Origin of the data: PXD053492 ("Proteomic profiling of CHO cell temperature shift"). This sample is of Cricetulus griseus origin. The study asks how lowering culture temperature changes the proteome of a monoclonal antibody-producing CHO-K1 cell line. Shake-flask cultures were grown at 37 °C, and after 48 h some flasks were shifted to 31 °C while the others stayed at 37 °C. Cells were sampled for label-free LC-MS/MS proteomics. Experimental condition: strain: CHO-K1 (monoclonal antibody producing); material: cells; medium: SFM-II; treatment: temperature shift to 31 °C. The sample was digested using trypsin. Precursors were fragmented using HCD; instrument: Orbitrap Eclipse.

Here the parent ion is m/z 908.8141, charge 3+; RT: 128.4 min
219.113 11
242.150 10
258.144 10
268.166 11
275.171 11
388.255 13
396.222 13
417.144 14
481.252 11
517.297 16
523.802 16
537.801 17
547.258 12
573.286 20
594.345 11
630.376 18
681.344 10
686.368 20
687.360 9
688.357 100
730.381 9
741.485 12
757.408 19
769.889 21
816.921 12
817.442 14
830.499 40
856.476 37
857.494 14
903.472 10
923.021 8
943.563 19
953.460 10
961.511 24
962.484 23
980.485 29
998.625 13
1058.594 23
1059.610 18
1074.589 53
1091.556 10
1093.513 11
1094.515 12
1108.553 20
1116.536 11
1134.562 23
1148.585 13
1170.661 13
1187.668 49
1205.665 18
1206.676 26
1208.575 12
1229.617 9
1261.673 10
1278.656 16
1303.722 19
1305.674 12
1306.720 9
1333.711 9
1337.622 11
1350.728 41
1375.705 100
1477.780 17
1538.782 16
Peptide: SEDKIIAVYDLGGGTFDISILEIQK
Estimated probability: 99%
PTMs: none
Chemical formula: C123H198N28O41
Mass error: -2.4 ppm
Matched intensity: 34%
Bond coverage: 15 of 24
Residues the ladder does not order: S1-I5, Y9-D10, D17-I18, S19-I20, Q24-K25
Assigned peaks:
1187.668,y10-H2O
830.499,y7
856.476,b8
1206.676,y10 13C
1058.594,y9
1134.562,b10
686.368,b6
573.286,b5
757.408,b7
1205.665,y10
630.376,y5
1477.780,y14
517.297,y4
388.255,y3
594.345,y10-H2O++
1116.536,b10-H2O
275.171,y2
258.144,y2-NH3
681.344,b13++
730.381,y14-H2O++
1229.617,b11-H2O
1306.720,y11
Likely also present: QVEHPLLSGLLYPGLQALDEEYLK (3+, m/z 909.14): b9 961.511, y8 980.485, b10 1074.589, y9 1108.553, y11 1278.656, b12 1350.728, y12 1375.705